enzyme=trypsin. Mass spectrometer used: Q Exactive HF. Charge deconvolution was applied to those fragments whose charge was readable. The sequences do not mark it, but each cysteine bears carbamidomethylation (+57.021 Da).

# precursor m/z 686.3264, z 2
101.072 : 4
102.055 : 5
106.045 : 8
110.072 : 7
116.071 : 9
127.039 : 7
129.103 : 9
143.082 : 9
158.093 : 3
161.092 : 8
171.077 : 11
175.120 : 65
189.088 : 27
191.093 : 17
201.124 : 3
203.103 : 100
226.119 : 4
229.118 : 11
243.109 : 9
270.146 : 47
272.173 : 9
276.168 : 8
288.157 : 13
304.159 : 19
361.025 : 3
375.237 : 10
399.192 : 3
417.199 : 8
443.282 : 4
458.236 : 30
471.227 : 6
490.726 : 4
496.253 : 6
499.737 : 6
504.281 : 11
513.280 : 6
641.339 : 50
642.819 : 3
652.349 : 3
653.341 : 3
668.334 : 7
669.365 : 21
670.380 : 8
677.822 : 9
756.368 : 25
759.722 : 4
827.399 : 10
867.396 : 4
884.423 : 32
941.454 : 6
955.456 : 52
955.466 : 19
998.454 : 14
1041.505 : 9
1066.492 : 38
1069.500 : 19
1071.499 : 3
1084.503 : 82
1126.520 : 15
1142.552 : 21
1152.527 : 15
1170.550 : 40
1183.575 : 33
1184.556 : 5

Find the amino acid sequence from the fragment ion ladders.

The precursor ion at m/z 686.3264 carries charge 2+, so its neutral mass is 1370.638 Da.

In the y series, reading runs from the C-terminus and begins at water plus a proton (19.018):
y1 175.120: +156.102 = R
y2 276.168: +101.048 = T
y3 375.237: +99.069 = V
y4 504.281: +129.044 = E
y5 641.339: +137.058 = H
y6 756.368: +115.029 = D
y7 884.423: +128.055 = Q
y8 955.456: +71.033 = A
y9 1084.503: +129.047 = E
y10 1183.575: +99.072 = V
The gap from the last y ion to the whole peptide (MH+) is 188.07, which corresponds to a gap that fits G + M, or S + T (order open)

Reading from the N-terminal end, the b series starts at a proton (1.007):
b2 189.088: +188.081 = a gap that fits G + M, or S + T (order open)
b3 288.157: +99.069 = V
b4 417.199: +129.042 = E

These singly charged ions give only part of the sequence: <gap 188.081>VEAQDHEVTR.

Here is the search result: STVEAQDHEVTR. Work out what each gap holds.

The gap of 188.081 is ST, calculated 188.080.
Whole peptide: calculated 1370.643 Da, measured 1370.638.

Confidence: 99%
Assignments: 101.072 immonium Q; 102.055 immonium E; 110.072 immonium H; 158.093 y1-NH3; 161.092 a2; 171.077 b2-H2O; 175.120 y1; 189.088 b2; 201.124 int. TV; 229.118 int. VE; 270.146 b3-H2O; 276.168 y2; 288.157 b3; 375.237 y3; 399.192 b4-H2O; 417.199 b4; 504.281 y4; 641.339 y5; 642.819 y11 2+; 677.822 p-NH3 2+; 756.368 y6; 867.396 y7-NH3; 884.423 y7; 955.456 y8; 1066.492 y9-H2O; 1084.503 y9; 1183.575 y10